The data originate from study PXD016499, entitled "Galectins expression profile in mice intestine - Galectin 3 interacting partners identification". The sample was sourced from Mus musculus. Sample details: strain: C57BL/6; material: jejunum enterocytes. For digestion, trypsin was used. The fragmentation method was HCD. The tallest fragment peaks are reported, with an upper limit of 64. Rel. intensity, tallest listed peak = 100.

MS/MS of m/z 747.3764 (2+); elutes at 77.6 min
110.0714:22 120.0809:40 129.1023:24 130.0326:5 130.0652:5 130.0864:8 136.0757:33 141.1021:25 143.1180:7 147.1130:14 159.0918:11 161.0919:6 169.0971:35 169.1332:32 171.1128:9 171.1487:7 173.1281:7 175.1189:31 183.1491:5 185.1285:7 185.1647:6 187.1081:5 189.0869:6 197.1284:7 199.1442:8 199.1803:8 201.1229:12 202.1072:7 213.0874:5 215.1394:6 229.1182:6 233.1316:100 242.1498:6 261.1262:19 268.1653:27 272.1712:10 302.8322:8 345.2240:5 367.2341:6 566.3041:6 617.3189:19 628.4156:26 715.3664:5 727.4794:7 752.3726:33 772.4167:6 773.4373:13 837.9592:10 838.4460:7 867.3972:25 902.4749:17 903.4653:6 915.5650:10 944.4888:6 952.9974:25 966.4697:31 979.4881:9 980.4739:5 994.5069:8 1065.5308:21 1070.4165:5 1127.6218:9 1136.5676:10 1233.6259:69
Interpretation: M[Oxidation]IPAVVDGEFFPR
Estimated confidence: almost certain
Mods: oxidation on M1 | Mass error: -0.1 ppm | Explained intensity: 56% | Cleavages seen: 9 of 12 | Measured neutral mass: 1492.738 Da
Ions assigned: 120.0809 (immonium F), 141.1021 (int(PA-28)), 143.1180 (int(AV-28)), 169.0971 (int(PA)), 171.1128 (int(AV)), 171.1487 (int(VV-28)), 175.1189 (y(1)), 197.1284 (b(2)-64), 199.1442 (int(VV)), 233.1316 (a(2)), 261.1262 (b(2)), 268.1653 (int(PAV)), 272.1712 (y(2)), 367.2341 (int(PAVV)), 566.3041 (y(4)), 617.3189 (y(11)^2), 752.3726 (y(6)), 867.3972 (y(7)), 966.4697 (y(8)), 1065.5308 (y(9)), 1136.5676 (y(10)), 1233.6259 (y(11))